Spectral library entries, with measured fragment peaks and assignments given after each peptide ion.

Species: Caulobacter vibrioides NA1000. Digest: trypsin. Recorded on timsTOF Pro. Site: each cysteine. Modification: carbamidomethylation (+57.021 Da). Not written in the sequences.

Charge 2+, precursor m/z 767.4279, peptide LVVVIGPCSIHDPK
213.16 22 b2
244.17 24 y2
258.09 6
267.21 4
298.21 5
312.23 86 b3
313.22 4
326.21 4
326.24 7
327.24 5
366.27 6
369.25 9
380.30 6
383.30 24 a4
397.32 5
411.30 72 b4
425.31 8
426.24 3
426.33 3
430.21 4
437.31 4
454.33 5
477.23 10 y8^2
478.23 11
482.33 11
488.23 4
496.26 24 y4
498.29 4
505.74 4 y9^2
506.74 6
524.38 13 b5
561.30 3
567.27 5
581.40 14 b6
588.30 3
595.26 4 internal-PCSIH
601.27 4
610.34 8
611.81 19 y11^2
613.31 3
661.36 8 y12^2
696.36 10 y6
710.29 19 internal-PCSIHD
710.30 18
737.37 3
749.31 4
765.37 5
856.38 3 y7
880.39 32
953.45 35 y8
955.45 16
979.47 10
992.46 6 y9-H2O
1010.47 100 y9
1010.50 8
1078.53 4
1078.55 6
1123.55 27
1123.56 18 y10
1124.56 29
1223.63 11
1290.67 7 b12
1322.70 20
1533.84 36 parent
Assignment confidence: very high, 99%